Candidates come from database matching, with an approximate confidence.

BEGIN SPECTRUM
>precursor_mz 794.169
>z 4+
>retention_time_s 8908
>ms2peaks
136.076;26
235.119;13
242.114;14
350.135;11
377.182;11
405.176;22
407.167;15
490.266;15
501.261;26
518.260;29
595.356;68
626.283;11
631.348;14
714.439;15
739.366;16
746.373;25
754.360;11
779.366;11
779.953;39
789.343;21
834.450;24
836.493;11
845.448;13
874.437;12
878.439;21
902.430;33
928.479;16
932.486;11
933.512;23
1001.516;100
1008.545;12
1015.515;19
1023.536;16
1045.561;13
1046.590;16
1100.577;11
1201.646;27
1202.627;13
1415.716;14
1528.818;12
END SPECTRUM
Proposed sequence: YGEYYLLLLPGSYIIN[Deamidated]VTVPGHDPHITK
Confidence in the match: 0.85
PTMs: deamidation on N16
Formula: C151H225N33O42
Calculated mass: 3172.6485 Da
Protein's organism: Homo sapiens
Neutral mass: 3172.647 Da
Assigned peaks:
m/z 136.076: imm(Y)
m/z 235.119: internal PH
m/z 242.114: internal PGS
m/z 350.135: b3+
m/z 405.176: internal PGSY
m/z 407.167: internal PGHD
m/z 501.261: y9++
m/z 518.260: internal PGSYI
m/z 595.356: y5+
m/z 631.348: internal PGSYII
m/z 789.343: b6+
m/z 874.437: a7+
m/z 902.430: b7+
m/z 1001.516: y9+
m/z 1015.515: b8+
m/z 1023.536: y19++
m/z 1100.577: y10+
m/z 1201.646: y11+
m/z 1415.716: y13+
m/z 1528.818: y14+

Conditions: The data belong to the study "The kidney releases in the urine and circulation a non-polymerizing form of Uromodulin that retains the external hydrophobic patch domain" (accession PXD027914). Species: Homo sapiens. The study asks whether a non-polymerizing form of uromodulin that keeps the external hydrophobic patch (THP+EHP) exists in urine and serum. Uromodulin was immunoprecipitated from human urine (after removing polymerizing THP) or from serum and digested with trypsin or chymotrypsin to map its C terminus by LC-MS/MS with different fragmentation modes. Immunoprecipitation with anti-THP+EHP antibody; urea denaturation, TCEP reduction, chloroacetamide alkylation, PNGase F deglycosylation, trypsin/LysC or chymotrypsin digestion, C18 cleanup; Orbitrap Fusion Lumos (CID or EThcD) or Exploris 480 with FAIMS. Protein digestion was performed with trypsin. Note that fragmentation was by HCD.